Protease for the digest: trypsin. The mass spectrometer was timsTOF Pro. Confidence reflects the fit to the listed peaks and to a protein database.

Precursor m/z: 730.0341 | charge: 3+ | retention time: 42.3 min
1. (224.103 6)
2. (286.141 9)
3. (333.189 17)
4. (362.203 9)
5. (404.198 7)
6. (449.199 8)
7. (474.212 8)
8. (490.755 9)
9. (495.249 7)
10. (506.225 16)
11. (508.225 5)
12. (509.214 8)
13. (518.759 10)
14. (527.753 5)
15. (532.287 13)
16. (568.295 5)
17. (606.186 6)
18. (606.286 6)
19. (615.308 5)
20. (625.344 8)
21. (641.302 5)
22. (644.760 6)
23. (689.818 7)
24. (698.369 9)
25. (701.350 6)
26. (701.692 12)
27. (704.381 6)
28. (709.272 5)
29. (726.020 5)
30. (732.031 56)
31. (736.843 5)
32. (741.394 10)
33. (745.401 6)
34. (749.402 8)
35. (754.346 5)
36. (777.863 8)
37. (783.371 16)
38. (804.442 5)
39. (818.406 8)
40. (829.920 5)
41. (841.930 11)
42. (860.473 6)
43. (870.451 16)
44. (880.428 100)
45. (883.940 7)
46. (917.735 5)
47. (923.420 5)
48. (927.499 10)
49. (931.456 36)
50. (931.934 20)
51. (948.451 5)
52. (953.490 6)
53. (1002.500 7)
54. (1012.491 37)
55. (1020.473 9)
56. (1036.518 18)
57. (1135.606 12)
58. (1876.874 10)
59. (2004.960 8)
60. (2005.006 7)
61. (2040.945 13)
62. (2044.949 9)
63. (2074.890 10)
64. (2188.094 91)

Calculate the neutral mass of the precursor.
Taking the proton mass 1.00728 off the m/z and then multiplying by 3 gives 2187.080 Da.

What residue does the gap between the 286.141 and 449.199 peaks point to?
Gap 163.058: tyrosine (Y), residue mass 163.063.

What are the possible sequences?
SPTYGWTFIVGVPHDELNR
Estimated confidence: 99%
Alternatives: none

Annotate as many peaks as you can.
880.428 is y7, 1036.518 is y9, 506.225 is b5, 783.371 is y6, 870.451 is y15(2+), 1135.606 is y10, 841.930 is y14(2+), 518.759 is y9(2+), 698.369 is y12(2+), 286.141 is b3, 362.203 is int. TFI, 449.199 is b4, 1002.500 is y17(2+), 568.295 is y10(2+)

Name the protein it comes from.
histidine kinase (CCNA_01755, A0A0H3CA83), residues 254 to 272.

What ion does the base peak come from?
At m/z 880.428: y7, corresponding to the last 7 residues (PHDELNR), charge 1+.